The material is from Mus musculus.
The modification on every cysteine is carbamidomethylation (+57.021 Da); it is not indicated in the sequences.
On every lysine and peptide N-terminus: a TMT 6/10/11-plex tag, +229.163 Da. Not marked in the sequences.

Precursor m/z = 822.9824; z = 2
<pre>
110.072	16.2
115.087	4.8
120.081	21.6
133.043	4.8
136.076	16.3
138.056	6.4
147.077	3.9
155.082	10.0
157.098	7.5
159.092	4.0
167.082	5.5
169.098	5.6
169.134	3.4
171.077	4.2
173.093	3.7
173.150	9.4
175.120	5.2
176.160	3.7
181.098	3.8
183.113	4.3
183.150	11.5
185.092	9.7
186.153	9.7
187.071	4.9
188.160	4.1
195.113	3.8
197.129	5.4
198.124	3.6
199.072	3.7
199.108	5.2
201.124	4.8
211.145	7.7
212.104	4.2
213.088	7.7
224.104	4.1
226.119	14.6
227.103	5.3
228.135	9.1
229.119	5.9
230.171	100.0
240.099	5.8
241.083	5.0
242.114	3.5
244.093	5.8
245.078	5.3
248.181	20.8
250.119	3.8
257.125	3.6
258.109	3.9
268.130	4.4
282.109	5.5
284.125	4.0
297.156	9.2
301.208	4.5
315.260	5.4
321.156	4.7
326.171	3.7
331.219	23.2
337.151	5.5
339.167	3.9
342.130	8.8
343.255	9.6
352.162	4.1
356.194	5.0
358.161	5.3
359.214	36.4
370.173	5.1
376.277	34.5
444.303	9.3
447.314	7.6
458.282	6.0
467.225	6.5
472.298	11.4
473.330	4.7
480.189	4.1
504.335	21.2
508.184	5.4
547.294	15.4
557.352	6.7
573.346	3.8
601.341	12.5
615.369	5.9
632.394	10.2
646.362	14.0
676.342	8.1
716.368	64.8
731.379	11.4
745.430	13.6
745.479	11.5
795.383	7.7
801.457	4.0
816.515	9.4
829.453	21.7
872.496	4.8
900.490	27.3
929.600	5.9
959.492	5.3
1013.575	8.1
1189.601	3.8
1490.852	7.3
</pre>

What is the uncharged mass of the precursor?
Take the m/z, subtract 1.00728, multiply what remains by 2, and you get 1643.950 Da.

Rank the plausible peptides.
ELQ[Deamidated]DLALQGAK
How sure: very high
Lower-ranked matches: n/a

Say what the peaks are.
230.171 intact tag | 257.125 int QGA | 331.219 a1 | 358.161 int LQ[Deamidated]D | 359.214 b1 | 376.277 y1 | 444.303 a2 | 447.314 y2 | 472.298 b2 | 504.335 y3 | 573.346 a3 | 601.341 b3 | 615.369 y4-NH3 | 632.394 y4 | 716.368 b4 | 745.479 y5 | 801.457 a5 | 816.515 y6 | 829.453 b5 | 872.496 a6 | 900.490 b6 | 929.600 y7 | 1013.575 b7

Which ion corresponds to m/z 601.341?
The peak at m/z 601.341 is the ion b3, which here means the first 3 residues (ELQ), charge 1+.

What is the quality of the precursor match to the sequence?
Error +0.2 ppm vs. calculated m/z 822.9823.

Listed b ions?
b1, b2, b3, b4, b5, b6 and b7.